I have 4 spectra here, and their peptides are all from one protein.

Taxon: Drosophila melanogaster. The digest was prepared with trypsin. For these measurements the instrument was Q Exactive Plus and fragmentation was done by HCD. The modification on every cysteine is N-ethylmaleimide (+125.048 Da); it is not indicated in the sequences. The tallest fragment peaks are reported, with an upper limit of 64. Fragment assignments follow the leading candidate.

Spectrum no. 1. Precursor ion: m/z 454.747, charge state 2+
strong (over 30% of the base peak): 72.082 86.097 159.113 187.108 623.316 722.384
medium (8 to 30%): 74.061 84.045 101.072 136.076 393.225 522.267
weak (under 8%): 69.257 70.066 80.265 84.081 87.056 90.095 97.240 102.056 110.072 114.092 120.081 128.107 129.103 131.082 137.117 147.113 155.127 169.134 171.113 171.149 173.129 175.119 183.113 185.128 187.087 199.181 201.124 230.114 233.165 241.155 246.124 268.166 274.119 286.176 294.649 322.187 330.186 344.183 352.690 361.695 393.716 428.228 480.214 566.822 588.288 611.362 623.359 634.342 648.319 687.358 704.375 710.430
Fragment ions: 159.113: a2 | 187.108: b2 | 72.082: immonium V | 722.384: y6 | 623.316: y5 | 522.267: y4 | 74.061: immonium T | 393.225: y3 | 201.124: int VT | 120.081: immonium F | 175.119: y1 | 173.129: int VT-CO | 286.176: b3 | 352.690: y6-H2O(2+) | 361.695: y6(2+) | 704.375: y6-H2O | 322.187: y2 | 183.113: int VT-H2O | 268.166: b3-H2O
Candidate sequences: {"SVVTQ[Deamidated]AFR": "confident"}

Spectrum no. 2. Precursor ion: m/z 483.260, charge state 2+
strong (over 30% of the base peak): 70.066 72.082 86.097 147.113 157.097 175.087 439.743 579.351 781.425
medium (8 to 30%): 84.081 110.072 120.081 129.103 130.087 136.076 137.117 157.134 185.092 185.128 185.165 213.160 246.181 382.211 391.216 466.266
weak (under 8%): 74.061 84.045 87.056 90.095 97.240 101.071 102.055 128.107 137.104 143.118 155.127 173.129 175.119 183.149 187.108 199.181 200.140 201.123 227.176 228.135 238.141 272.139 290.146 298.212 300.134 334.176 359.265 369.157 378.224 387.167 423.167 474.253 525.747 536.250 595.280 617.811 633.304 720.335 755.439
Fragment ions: 86.097: immonium L/I | 439.743: y7(2+) | 70.066: immonium P | 72.082: immonium V | 157.097: a2 | 147.113: y1 | 579.351: y5 | 781.425: y6 | 129.103: y1-H2O | 185.165: int LV-CO | 185.092: b2 | 130.087: y1-NH3 | 136.076: immonium Y | 246.181: y2 | 84.081: immonium K-NH3 | 391.216: y6(2+) | 213.160: int LV | 334.176: int GYL | 474.253: parent-H2O(2+) | 359.265: y3 | 536.250: int W[Oxidation]GYL | 300.134: int PW[Oxidation] | 720.335: b6 | 272.139: int PW[Oxidation]-CO | 423.167: int W[Oxidation]GY | 633.304: int PW[Oxidation]GYL | 369.157: b3-H2O | 387.167: b3
Candidate sequences: {"SPW[Oxidation]GYLVK": "fairly confident"}

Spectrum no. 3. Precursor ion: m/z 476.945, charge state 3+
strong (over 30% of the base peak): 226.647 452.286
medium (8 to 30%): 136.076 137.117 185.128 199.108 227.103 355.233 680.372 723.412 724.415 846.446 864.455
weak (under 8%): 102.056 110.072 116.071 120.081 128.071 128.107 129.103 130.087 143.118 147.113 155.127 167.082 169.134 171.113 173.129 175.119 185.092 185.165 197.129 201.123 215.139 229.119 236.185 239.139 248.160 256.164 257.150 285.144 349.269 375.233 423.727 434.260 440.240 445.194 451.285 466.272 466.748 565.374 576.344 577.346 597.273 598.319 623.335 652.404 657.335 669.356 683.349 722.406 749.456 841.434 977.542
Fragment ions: 452.286: y4 | 226.647: y4(2+) | 846.446: b8-H2O | 864.455: b8 | 680.372: b6 | 355.233: y3 | 185.128: y1 | 565.374: y5 | 256.164: y2 | 201.123: int IS | 169.134: int PV-CO | 652.404: y6 | 197.129: int PV | 375.233: y7(2+) | 236.185: b2 | 167.082: int PS-H2O | 977.542: b9 | 423.727: b8-H2O(2+) | 102.056: immonium E | 445.194: int ISED | 171.113: int VA | 239.139: y2-NH3 | 749.456: y7 | 185.092: int PS | 173.129: int IS-CO | 143.118: int VA-CO | 349.269: b3
Candidate sequences: {"VK[Label:13C(6)15N(2)]ISEDPSLPVAR[Label:13C(6)15N(4)]": "confident"}

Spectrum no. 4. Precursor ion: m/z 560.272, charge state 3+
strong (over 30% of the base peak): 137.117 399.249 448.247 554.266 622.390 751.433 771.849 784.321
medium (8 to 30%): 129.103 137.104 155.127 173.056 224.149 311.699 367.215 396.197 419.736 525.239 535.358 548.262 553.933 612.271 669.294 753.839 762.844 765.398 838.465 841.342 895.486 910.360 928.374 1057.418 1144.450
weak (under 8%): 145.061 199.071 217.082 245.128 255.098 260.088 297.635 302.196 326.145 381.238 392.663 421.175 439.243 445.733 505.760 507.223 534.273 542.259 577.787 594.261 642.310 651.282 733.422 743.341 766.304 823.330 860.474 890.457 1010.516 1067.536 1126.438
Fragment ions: 554.266: parent-H2O(3+) | 137.117: y1-H2O | 399.249: y3 | 448.247: y8(2+) | 622.390: y5 | 771.849: y15(2+) | 784.321: b8 | 751.433: y6 | 155.127: y1 | 841.342: b9 | 895.486: y8 | 762.844: b15(2+) | 669.294: b7 | 838.465: y7 | 525.239: b5 | 419.736: y7(2+) | 928.374: b10 | 367.215: y6-H2O(2+) | 612.271: b6 | 311.699: y5(2+) | 753.839: b15-H2O(2+) | 396.197: b4 | 910.360: b10-H2O | 535.358: y4 | 224.149: int SK[Label:13C(6)15N(2)] | 1057.418: b11 | 173.056: int GD | 1144.450: b12 | 733.422: y6-H2O | 260.088: int GSD | 302.196: y2 | 392.663: b8(2+) | 505.760: y9(2+) | 217.082: int ES | 381.238: y3-H2O | 594.261: b6-H2O | 577.787: y11(2+) | 439.243: y8-H2O(2+) | 145.061: int GS | 1067.536: y10 | 326.145: b7-H2O(2+) | 766.304: b8-H2O | 1010.516: y9 | 642.310: y12(2+) | 743.341: y14(2+) | 534.273: y10(2+) | 651.282: b7-H2O | 245.128: int PF | 297.635: b6-H2O(2+) | 421.175: b9(2+) | 199.071: int ES-H2O | 1126.438: b12-H2O | 823.330: b9-H2O
Candidate sequences: {"K[Label:13C(6)15N(2)]GSDESGDGSESK[Label:13C(6)15N(2)]PFK[Label:13C(6)15N(2)]": "confident"}

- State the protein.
  Asparagine--tRNA ligase, cytoplasmic (AsnRS, Q9V434).

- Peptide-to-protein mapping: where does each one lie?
  KGSDESGDGSESKPFK (20-35), VKISEDPSLPVAR (111-123), SVVTQAFR (260-267), SPWGYLVK (378-385).

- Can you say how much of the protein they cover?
  45 of 558 residues, which is 8%.